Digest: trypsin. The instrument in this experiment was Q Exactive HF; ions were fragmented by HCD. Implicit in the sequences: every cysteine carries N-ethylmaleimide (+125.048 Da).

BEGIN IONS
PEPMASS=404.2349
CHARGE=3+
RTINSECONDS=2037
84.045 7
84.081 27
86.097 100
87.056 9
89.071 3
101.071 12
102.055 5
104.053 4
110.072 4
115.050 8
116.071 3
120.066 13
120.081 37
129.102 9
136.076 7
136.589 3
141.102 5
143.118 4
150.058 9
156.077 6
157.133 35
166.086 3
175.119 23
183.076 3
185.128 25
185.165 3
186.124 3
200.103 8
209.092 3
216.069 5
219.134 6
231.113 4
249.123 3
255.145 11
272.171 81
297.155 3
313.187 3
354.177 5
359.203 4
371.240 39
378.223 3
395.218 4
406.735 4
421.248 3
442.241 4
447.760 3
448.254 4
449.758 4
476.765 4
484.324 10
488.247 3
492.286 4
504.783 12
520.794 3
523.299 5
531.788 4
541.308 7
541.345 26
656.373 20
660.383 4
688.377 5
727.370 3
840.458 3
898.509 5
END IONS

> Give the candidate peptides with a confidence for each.
LAQK[GG]DGLVPR, very strong, 99%

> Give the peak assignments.
mz,ion
86.10,imm(L/I)
272.17,y2
371.24,y3
157.13,a2
541.35,y5
185.13,b2
175.12,y1
656.37,y6
504.78,y8-H2O++
101.07,imm(Q)
255.15,y2-NH3
484.32,y4
200.10,internal-AQ
84.05,imm(Q-NH3)
898.51,y7
442.24,internal-AQK[GG]
449.76,y7++
186.12,y3++
313.19,b3
727.37,b6
136.59,y2++
840.46,b7

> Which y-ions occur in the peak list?
y1, y2, y3, y4, y5, y6 and y7.